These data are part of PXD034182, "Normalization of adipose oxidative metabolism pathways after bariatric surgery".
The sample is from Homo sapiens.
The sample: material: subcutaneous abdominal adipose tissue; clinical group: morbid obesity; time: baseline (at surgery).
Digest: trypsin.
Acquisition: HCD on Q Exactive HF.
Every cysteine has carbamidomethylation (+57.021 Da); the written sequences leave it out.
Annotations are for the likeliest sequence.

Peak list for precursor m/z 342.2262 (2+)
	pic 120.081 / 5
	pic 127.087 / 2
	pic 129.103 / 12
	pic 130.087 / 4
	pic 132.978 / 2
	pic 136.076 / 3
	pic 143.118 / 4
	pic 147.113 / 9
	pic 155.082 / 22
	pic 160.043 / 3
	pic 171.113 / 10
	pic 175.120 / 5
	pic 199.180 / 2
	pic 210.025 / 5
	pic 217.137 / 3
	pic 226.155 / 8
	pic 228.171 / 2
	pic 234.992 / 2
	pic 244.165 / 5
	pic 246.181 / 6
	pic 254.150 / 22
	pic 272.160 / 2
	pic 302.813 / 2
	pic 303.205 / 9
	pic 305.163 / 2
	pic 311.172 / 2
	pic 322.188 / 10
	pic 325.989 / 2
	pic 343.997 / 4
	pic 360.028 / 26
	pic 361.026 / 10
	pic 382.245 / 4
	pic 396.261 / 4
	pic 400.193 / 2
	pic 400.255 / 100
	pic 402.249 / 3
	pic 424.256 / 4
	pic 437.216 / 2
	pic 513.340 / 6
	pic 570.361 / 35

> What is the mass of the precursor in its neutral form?
The neutral mass is 682.438 Da, from (m/z − 1.00728) × 2.

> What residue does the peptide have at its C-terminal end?
Lysine, symbol K.

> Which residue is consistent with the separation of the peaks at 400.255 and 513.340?
Measured gap 113.085 versus residue mass 113.084: a match to leucine or isoleucine (L/I).

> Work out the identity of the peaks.
127.087 → int. PG-CO
129.103 → y1-H2O
130.087 → y1-NH3
143.118 → a2
147.113 → y1
155.082 → int. PG
171.113 → b2
228.171 → y2-H2O
246.181 → y2
254.150 → int. PGV
303.205 → y3
382.245 → y4-H2O
400.255 → y4
513.340 → y5
570.361 → y6

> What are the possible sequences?
1. IGIPGVK (confidence 99%)

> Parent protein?
Neuroblast differentiation-associated protein AHNAK (AHNAK, Q09666), residues 5241 to 5247.

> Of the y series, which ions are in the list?
y1, y2, y3, y4, y5 and y6.